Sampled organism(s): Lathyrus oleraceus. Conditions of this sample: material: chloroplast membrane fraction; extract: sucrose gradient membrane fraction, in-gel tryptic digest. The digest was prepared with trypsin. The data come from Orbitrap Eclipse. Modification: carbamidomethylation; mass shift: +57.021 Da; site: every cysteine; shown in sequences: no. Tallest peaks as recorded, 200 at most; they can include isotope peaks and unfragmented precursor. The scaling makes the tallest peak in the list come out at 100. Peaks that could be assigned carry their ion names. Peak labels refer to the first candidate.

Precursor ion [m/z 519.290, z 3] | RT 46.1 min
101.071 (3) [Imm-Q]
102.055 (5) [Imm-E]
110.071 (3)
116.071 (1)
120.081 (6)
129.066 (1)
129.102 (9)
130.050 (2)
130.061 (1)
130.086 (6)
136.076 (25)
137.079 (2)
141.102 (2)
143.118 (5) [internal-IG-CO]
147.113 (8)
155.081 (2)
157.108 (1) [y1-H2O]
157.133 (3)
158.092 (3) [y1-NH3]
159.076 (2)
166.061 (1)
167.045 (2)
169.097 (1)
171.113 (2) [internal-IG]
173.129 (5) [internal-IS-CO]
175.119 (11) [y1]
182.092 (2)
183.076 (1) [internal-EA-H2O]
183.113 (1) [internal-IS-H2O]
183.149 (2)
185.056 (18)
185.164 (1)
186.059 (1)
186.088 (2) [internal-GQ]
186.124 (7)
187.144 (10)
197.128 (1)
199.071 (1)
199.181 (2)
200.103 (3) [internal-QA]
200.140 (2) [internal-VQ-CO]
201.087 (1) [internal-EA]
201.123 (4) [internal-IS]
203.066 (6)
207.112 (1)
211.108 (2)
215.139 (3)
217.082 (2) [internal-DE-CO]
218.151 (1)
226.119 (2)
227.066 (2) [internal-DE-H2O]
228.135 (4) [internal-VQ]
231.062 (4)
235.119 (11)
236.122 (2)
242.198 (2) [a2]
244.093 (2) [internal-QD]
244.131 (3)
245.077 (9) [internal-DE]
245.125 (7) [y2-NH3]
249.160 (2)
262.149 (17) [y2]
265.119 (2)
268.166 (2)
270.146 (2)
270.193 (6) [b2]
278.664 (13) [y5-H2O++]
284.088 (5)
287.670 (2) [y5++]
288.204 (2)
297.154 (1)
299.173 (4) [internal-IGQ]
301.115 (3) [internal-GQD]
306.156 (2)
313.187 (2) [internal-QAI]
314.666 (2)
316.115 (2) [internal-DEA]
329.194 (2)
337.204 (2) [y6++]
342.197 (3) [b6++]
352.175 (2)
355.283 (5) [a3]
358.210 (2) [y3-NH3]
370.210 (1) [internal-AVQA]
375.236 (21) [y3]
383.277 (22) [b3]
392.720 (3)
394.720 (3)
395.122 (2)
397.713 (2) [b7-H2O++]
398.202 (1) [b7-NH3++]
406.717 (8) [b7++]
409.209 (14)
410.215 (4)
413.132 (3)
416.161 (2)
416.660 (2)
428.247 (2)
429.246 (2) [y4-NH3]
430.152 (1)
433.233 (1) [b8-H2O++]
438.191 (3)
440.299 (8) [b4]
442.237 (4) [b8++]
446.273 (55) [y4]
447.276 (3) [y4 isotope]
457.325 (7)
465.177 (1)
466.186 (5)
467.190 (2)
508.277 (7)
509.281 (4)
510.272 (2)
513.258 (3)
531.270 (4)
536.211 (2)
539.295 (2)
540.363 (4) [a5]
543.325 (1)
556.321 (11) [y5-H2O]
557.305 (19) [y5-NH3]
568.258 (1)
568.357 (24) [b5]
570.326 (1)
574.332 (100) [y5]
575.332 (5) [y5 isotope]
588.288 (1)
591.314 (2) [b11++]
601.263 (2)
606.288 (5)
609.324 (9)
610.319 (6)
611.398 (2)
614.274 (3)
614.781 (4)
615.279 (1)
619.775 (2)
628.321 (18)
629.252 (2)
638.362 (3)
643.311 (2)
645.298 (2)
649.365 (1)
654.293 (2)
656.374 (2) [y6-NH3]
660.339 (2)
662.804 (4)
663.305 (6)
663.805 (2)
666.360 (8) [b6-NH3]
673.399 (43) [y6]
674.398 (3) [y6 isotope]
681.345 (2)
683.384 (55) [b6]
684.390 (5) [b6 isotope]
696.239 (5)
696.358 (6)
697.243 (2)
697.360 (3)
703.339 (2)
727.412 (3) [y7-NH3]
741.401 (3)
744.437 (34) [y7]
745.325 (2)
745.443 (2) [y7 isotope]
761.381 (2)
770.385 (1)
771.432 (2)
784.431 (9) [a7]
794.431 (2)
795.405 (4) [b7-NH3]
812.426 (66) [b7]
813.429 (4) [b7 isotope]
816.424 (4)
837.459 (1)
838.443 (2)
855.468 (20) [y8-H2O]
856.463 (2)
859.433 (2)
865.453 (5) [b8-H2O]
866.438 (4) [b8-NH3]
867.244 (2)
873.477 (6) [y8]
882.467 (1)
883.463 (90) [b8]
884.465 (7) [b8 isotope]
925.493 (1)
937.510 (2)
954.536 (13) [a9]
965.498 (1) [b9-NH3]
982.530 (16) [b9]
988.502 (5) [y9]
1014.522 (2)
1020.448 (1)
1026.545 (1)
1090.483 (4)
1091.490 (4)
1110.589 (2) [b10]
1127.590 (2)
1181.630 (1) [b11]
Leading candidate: RIIGQDEAVQAISR
Match probability: 99%
Mods: none
Calculated mass: 1554.8478 Da
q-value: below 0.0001
Neutral mass: 1554.848 Da
Probably mixed in: DDPHACYSTVFDK, charge 3, m/z 518.89; its peaks: y1 147.113, b2 231.062, y3 409.209, b4 465.177, y4 508.277, b5 536.211, y5 609.324, b6 696.239, y6 696.358, y9 1090.483